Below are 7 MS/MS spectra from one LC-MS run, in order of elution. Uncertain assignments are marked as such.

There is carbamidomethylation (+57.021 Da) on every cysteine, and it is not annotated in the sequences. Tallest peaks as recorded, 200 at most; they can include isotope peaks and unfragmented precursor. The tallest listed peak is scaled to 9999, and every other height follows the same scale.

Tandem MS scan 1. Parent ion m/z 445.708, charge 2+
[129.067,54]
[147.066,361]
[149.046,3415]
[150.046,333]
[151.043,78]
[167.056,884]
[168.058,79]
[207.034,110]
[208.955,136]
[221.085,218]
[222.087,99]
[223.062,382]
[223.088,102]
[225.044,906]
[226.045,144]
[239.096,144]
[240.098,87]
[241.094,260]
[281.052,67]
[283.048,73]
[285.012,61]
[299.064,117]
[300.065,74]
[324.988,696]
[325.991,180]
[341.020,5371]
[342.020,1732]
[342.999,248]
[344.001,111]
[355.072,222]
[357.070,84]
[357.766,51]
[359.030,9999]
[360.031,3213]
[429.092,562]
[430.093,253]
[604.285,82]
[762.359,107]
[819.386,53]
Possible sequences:
1. AGGTNWER, 60%
Peak labels:
b2	129.07
y4	604.29
y6	762.36
y7	819.39

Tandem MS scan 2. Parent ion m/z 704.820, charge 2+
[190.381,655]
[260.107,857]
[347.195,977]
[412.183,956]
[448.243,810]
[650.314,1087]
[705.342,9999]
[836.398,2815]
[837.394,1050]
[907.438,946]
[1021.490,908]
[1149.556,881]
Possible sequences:
1. VCQNAWGSETTR, 90%
Bonds covered: 5 of 11
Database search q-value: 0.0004
Peak labels:
b2	260.11
y6	650.31
y7	836.40
y7 M+1	837.39
y8	907.44
y9	1021.49
y10	1149.56

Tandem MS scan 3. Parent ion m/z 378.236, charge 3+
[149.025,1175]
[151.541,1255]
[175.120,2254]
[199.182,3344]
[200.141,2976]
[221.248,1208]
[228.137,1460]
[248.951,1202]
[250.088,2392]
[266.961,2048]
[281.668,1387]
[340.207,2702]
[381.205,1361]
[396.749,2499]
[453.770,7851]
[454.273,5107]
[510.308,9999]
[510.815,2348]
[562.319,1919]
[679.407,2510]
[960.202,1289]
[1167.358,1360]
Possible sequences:
1. ILNIPGRPPR, 99%
Bonds covered: 5 of 9
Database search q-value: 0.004
Peak labels:
y1	175.12
a2	199.18
int LN-CO	200.14
int LN	228.14
y6²⁺	340.21
y7²⁺	396.75
y8²⁺	453.77
y8²⁺ M+1	454.27
y9²⁺	510.31
y6	679.41

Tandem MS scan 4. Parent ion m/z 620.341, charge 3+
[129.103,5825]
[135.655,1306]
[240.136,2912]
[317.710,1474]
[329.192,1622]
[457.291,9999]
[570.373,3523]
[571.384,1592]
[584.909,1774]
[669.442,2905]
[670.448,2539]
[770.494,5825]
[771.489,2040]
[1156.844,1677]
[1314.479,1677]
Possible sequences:
1. EKLEASGCTLTVLPGRK, 90%
Bonds covered: 4 of 16
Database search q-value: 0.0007
Peak labels:
y1-H2O	129.10
b2-H2O	240.14
y4	457.29
y5	570.37
y6	669.44
y6 M+1	670.45
y7	770.49

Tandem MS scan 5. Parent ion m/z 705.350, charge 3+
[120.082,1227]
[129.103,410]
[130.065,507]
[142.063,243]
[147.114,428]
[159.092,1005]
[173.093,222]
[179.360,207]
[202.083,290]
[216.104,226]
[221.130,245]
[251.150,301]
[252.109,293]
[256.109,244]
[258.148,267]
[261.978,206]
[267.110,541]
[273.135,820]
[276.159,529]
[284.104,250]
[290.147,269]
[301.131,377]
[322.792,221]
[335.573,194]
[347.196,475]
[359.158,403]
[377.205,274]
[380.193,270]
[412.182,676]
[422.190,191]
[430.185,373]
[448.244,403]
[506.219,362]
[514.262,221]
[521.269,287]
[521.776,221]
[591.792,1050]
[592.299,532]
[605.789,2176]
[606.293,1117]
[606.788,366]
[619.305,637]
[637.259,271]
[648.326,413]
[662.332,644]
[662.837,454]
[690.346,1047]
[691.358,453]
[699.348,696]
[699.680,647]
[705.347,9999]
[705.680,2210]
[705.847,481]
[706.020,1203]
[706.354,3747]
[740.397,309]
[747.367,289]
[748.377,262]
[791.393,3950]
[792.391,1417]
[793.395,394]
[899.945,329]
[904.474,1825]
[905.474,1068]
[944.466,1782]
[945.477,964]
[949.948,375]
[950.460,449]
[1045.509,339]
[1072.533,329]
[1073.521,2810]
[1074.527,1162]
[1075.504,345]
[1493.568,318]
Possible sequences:
1. SLRTEEIDEHLTAISERD, 90%
Bonds covered: 8 of 17
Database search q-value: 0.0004
Peak labels:
int TA	173.09
b4-NH3²⁺	221.13
int HL	251.15
int EH	267.11
y2	290.15
int EHL	380.19
y4	506.22
y9²⁺	521.27
y9²⁺ M+1	521.78
b10²⁺	605.79
b10²⁺ M+1	606.29
y5	619.31
b11²⁺	662.33
b11²⁺ M+1	662.84
y6	690.35
p-H2O³⁺	699.35
p-H2O³⁺ M+1	699.68
p³⁺	705.35
p³⁺ M+1	705.68
p³⁺ M+2	706.02
y7	791.39
y7 M+1	792.39
y7 M+2	793.40
y8	904.47
y8 M+1	905.47
b8	944.47
b8 M+1	945.48
b9	1073.52
b9 M+1	1074.53

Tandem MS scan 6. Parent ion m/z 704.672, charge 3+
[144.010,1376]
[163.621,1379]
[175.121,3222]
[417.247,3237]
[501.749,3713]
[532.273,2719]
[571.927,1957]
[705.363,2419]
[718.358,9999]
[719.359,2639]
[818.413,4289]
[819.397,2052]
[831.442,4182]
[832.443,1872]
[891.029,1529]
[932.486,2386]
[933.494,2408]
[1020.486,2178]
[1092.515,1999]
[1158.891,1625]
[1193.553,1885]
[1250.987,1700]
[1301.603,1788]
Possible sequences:
1. RIGTSSTDTTCTIWDIER, 99%
Bonds covered: 9 of 17
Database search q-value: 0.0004
Peak labels:
y1	175.12
y3	417.25
b10-H2O²⁺	501.75
y4	532.27
y5	718.36
y5 M+1	719.36
b8	818.41
y6	831.44
y6 M+1	832.44
y7	932.49
y7 M+1	933.49
b10	1020.49
y8	1092.52
y9	1193.55

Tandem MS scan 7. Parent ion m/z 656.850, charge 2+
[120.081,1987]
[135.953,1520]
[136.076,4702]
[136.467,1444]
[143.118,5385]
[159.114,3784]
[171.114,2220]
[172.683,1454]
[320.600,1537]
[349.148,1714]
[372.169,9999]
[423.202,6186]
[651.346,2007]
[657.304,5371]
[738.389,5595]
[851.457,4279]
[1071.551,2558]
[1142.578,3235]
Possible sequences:
1. GIAGYLSEYALR, 90%
Bonds covered: 5 of 11
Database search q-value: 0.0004
Peak labels:
imm Y	136.08
a2	143.12
b2	171.11
y5	651.35
y6	738.39
y7	851.46
y9	1071.55
y10	1142.58

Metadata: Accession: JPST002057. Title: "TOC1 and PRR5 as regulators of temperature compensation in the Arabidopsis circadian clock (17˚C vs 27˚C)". The sample was sourced from Arabidopsis thaliana. The study asks how the Arabidopsis circadian clock keeps a near-24 h period across ambient temperatures, focusing on the clock repressors TOC1 and PRR5 and their temperature-dependent ubiquitination and degradation by the E3 ligase LKP2. Proteins were digested with trypsin. Instrument: Orbitrap Exploris 480; fragmentation: HCD.